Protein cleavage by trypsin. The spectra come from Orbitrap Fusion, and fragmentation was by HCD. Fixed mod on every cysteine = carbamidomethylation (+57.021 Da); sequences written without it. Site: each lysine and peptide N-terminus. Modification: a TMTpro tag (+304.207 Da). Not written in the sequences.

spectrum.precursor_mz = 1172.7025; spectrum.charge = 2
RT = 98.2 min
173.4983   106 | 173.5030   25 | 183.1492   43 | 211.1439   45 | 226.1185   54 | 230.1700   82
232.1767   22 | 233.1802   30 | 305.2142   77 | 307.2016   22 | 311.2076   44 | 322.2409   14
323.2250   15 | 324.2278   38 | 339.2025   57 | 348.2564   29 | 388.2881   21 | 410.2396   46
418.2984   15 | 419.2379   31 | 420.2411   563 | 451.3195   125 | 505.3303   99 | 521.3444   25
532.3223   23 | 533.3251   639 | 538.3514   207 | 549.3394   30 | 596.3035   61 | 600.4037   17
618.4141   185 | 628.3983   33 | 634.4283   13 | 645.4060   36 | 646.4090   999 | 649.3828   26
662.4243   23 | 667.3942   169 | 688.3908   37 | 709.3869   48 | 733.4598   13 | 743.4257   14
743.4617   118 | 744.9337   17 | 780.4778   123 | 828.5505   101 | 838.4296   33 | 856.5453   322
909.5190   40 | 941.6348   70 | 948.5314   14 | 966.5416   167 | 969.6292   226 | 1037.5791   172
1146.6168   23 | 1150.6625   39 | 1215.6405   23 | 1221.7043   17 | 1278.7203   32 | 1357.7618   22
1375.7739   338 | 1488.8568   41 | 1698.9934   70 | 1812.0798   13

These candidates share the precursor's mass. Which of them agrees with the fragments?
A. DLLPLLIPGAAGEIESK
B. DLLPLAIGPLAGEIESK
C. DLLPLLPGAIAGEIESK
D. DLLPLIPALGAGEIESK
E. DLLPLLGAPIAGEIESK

C (DLLPLLPGAIAGEIESK). b and y ion matches: 19 for A, 17 for B, 22 for C, 20 for D and 20 for E.

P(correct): 0.99
Identified fragments: 183.1492 = int(LP-CO), 211.1439 = int(LP), 226.1185 = int(PGA), 305.2142 = whole tag, 324.2278 = int(LLP), 339.2025 = int(LPGA), 410.2396 = int(PGAIA), 420.2411 = b1+, 451.3195 = y1+, 505.3303 = a2+, 533.3251 = b2+, 538.3514 = y2+, 549.3394 = int(PLLPGA), 618.4141 = a3+, 628.3983 = b3-H2O+, 646.4090 = b3+, 649.3828 = y3-H2O+, 667.3942 = y3+, 688.3908 = y11++, 743.4617 = b4+, 744.9337 = y12++, 780.4778 = y4+, 828.5505 = a5+, 856.5453 = b5+, 909.5190 = y5+, 941.6348 = a6+, 948.5314 = y6-H2O+, 966.5416 = y6+, 969.6292 = b6+, 1037.5791 = y7+, 1150.6625 = y8+, 1221.7043 = y9+, 1278.7203 = y10+, 1357.7618 = y11-H2O+, 1375.7739 = y11+, 1488.8568 = y12+, 1698.9934 = y14+, 1812.0798 = y15+